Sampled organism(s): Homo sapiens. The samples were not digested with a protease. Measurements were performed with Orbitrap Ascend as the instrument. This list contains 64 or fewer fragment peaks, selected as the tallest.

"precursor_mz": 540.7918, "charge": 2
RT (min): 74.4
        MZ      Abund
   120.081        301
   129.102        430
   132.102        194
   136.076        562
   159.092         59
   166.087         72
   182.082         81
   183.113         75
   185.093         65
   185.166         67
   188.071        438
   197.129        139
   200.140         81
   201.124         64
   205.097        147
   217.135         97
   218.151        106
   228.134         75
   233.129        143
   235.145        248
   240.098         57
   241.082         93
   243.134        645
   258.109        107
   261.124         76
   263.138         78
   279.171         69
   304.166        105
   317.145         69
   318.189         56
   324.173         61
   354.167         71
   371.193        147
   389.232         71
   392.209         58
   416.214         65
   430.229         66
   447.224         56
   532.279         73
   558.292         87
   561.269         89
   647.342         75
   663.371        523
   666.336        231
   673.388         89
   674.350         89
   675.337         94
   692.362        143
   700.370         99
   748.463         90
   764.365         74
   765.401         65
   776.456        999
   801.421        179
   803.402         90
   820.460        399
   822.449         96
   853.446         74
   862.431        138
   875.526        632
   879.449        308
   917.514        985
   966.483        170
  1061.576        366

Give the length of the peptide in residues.
Residue count: 9.

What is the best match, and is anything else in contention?
1. YPFEVQVKA | 99%

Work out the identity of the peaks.
917.514: y8
136.076: immonium Y
820.460: y7
120.081: immonium F
233.129: a2
218.151: y2
700.370: internal PFEVQV
673.388: y6
200.140: y2-H2O
261.124: b2
764.365: b6
532.279: precursor-NH3²⁺
201.124: y2-NH3

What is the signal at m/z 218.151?
The peak at m/z 218.151 is assigned to y2, which represents the last 2 residues (KA), charge 1+.

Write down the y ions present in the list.
y2, y6, y7 and y8.